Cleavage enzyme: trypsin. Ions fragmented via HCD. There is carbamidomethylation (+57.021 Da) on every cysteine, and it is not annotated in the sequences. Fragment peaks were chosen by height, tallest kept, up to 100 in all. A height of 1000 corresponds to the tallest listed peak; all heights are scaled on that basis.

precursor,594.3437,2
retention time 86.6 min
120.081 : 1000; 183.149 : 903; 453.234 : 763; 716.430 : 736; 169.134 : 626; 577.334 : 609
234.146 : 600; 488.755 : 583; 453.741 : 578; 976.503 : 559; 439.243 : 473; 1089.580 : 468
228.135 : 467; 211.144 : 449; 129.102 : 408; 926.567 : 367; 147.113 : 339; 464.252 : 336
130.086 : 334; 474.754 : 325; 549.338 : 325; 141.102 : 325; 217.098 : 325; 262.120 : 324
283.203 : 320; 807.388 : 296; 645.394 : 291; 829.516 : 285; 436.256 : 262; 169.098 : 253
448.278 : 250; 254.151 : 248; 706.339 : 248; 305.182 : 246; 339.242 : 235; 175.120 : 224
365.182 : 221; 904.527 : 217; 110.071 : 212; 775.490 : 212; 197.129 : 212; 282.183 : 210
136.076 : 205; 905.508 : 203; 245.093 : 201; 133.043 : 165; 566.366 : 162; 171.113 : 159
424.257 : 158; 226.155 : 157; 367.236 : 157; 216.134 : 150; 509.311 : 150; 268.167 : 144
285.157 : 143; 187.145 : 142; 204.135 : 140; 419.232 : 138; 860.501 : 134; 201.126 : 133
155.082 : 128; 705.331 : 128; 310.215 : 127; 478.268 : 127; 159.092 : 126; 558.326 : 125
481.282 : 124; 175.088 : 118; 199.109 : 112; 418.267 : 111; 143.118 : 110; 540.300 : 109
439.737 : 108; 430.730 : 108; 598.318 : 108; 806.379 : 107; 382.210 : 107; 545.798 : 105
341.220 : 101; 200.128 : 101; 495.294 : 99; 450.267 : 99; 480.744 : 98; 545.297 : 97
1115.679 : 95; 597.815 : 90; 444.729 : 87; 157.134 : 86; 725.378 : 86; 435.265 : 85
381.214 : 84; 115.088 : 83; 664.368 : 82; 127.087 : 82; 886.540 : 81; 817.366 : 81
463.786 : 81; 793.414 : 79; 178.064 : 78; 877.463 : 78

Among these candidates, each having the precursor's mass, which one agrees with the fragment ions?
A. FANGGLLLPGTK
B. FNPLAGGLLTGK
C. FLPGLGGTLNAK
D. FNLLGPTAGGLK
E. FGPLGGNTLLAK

B

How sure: 99%
Labelled peaks: 147.113: y(1) +K | 204.135: y(2) +G | 305.182: y(3) +T | 418.267: y(4) +L | 645.394: y(7) +GGL | 716.430: y(8) +A | 829.516: y(9) +L | 926.567: y(10) +P | 463.786: y(10)++ | 262.120: b(2) +FN | 129.102: y(1)-H2O | 130.086: y(1)-NH3 | 245.093: b(2)-NH3 | 120.081: immonium F